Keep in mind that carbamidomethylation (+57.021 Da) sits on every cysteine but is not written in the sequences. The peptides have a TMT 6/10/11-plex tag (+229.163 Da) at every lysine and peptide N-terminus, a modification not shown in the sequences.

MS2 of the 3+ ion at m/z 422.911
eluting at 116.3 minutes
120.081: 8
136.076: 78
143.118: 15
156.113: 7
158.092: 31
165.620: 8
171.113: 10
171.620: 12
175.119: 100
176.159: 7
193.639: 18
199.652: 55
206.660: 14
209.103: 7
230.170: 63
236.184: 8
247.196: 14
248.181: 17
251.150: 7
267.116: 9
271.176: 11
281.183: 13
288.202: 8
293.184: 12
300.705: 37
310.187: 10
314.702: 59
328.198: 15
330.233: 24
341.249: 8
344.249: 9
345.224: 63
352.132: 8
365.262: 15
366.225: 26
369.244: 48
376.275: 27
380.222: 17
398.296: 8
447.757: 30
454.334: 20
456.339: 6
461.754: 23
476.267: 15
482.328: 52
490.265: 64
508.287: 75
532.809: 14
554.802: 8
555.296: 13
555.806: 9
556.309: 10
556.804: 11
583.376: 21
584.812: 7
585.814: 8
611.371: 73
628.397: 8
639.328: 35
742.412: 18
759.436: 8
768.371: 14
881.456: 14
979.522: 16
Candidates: {"RLEMYGIR": "very high, 99%"}
Modified residues: only the fixed ones | Monoisotopic mass: 1265.7117 Da | Matched intensity: 61% | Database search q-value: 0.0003 | From protein: FERM, ARHGEF and pleckstrin domain-containing protein 1 (FARP1, Q9Y4F1)
Peak identities:
120.081: 8 "?"
136.076: 78 "imm. Y"
143.118: 15 "internal GI-CO"
156.113: 7 "?"
158.092: 31 "y(1)-NH3+"
165.620: 8 "?"
171.113: 10 "internal GI"
171.620: 12 "?"
175.119: 100 "y(1)+"
176.159: 7 "?"
193.639: 18 "b(1)++"
199.652: 55 "?"
206.660: 14 "?"
209.103: 7 "?"
230.170: 63 "whole tag"
236.184: 8 "?"
247.196: 14 "?"
248.181: 17 "?"
251.150: 7 "?"
267.116: 9 "?"
271.176: 11 "y(2)-NH3+"
281.183: 13 "?"
288.202: 8 "y(2)+"
293.184: 12 "?"
300.705: 37 "?"
310.187: 10 "?"
314.702: 59 "b(3)++"
328.198: 15 "y(3)-NH3+"
330.233: 24 "?"
341.249: 8 "?"
344.249: 9 "?"
345.224: 63 "y(3)+"
352.132: 8 "internal MYG"
365.262: 15 "?"
366.225: 26 "?"
369.244: 48 "?"
376.275: 27 "?"
380.222: 17 "b(4)++"
398.296: 8 "?"
447.757: 30 "?"
454.334: 20 "?"
456.339: 6 "?"
461.754: 23 "b(5)++"
476.267: 15 "?"
482.328: 52 "b(2)-NH3+"
490.265: 64 "b(6)++"
508.287: 75 "y(4)+"
532.809: 14 "?"
554.802: 8 "?"
555.296: 13 "?"
555.806: 9 "?"
556.309: 10 "?"
556.804: 11 "?"
583.376: 21 "?"
584.812: 7 "?"
585.814: 8 "?"
611.371: 73 "b(3)-NH3+"
628.397: 8 "b(3)+"
639.328: 35 "y(5)+"
742.412: 18 "b(4)-NH3+"
759.436: 8 "b(4)+"
768.371: 14 "y(6)+"
881.456: 14 "y(7)+"
979.522: 16 "b(6)+"

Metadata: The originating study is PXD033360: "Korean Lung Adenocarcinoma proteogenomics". Species: Homo sapiens. Conditions of this sample: material: lung tissue; clinical group: never-smoker lung adenocarcinoma without EGFR or ALK alteration; extract: tryptic peptides, high-pH reversed-phase fraction, global proteome; fraction: 8. Digestion of the proteins employed trypsin. The fragmentation method was HCD, and the measurements were made on Q Exactive.